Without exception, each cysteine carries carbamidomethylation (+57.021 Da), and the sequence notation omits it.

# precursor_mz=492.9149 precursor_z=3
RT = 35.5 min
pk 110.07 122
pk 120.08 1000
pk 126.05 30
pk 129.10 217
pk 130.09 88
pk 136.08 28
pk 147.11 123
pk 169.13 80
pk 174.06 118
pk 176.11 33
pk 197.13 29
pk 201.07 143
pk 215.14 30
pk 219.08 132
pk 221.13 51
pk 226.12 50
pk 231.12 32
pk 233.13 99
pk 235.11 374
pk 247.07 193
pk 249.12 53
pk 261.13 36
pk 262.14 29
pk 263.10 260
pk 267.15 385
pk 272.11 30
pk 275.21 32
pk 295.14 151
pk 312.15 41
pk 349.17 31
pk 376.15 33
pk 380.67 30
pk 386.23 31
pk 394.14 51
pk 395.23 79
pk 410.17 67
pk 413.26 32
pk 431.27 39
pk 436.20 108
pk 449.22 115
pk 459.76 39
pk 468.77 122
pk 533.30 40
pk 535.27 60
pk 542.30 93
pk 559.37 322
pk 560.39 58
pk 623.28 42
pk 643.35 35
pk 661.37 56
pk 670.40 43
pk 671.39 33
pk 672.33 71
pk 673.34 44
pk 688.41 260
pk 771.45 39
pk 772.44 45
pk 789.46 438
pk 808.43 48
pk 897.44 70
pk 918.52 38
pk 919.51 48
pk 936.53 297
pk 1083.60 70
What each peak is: [(147.11, "y1"), (275.21, "y2"), (559.37, "y5"), (688.41, "y6"), (789.46, "y7"), (395.23, "y7++"), (936.53, "y8"), (468.77, "y8++"), (1083.60, "y9"), (542.30, "y9++"), (247.07, "b2"), (394.14, "b3"), (129.10, "y1-H2O"), (130.09, "y1-NH3"), (670.40, "y6-H2O"), (671.39, "y6-NH3"), (771.45, "y7-H2O"), (772.44, "y7-NH3"), (386.23, "y7-H2O++"), (918.52, "y8-H2O"), (919.51, "y8-NH3"), (459.76, "y8-H2O++"), (533.30, "y9-H2O++"), (219.08, "a2"), (221.13, "int FT-CO"), (235.11, "int DF-CO"), (249.12, "int FT"), (263.10, "int DF"), (267.15, "int FF-CO"), (295.14, "int FF"), (410.17, "int DFF"), (413.26, "int GARK"), (120.08, "immonium F")]
Best candidate: MDFFFTEGARKK
Conf.: 0.99
PTMs: none
Elemental formula: C68H101N17O18S
Monoisotopic mass: 1475.7231 Da
Precursor mass error: -0.2 ppm
Bond coverage: 8 of 11
Measured neutral mass: 1475.723 Da
Residues whose order the peaks leave open: M1-D2, G8-R10

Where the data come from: Fragment ions were generated by HCD. Origin: chemical peptide synthesis.